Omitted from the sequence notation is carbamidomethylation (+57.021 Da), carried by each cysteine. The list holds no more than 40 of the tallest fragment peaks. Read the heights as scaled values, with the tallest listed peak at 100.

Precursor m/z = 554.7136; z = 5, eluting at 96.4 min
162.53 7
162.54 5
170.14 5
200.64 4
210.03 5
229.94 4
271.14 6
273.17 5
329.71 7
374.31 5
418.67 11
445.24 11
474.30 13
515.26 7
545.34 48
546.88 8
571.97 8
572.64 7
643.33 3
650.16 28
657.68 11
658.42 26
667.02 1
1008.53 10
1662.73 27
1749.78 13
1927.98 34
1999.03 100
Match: (-17.03)-QVERIRAQEQLHHHRPLITLPSK
Confidence: 0.60
Other contenders: none found
Marked peaks: 545.34 y5, 273.17 y5++, 658.42 y6, 329.71 y6++, 1999.03 b16, 667.02 b16+++

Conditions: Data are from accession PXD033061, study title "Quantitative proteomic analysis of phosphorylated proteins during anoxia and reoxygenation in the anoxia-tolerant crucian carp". Source species: Carassius carassius. The proteins had been digested by trypsin. Instrument = Q Exactive.